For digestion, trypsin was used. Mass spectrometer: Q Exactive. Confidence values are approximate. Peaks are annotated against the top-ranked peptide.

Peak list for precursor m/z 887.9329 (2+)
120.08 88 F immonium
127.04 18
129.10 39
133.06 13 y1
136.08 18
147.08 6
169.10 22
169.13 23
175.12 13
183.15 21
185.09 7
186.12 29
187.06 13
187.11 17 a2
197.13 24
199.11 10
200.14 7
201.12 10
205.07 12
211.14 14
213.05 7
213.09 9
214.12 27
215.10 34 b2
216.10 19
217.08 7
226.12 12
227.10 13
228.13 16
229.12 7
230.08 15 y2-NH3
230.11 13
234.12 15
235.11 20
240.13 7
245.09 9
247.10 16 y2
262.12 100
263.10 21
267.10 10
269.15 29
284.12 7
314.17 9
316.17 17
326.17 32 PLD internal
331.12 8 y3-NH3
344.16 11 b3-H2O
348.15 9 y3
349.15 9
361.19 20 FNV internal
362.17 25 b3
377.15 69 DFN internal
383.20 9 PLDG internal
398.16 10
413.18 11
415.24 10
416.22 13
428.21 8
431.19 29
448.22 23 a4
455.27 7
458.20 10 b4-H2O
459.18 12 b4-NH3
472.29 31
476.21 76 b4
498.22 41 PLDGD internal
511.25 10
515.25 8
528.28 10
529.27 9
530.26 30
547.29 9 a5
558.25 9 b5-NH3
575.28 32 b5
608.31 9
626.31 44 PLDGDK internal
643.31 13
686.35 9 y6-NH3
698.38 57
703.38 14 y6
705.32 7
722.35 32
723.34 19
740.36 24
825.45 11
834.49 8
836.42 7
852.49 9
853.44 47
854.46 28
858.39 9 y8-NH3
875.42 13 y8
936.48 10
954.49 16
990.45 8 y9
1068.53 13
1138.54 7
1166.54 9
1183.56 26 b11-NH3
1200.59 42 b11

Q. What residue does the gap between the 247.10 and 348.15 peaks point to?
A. For a gap of 101.05, the match is threonine (T), with residue mass 101.05.

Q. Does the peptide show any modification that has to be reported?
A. No.

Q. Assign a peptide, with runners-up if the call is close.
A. VDFNVPLDGDKNITNN - almost certain

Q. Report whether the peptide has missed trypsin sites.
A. It contains 1, located after K11.

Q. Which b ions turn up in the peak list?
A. b2, b3, b4, b5 and b11.

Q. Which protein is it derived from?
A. Phosphoglycerate kinase (AA0117_g309, A0A177DQW9, Alternaria alternata), residues 23 to 38.

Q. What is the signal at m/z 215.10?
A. You are looking at b2 at m/z 215.10, which corresponds to the first 2 residues (VD), charge 1+.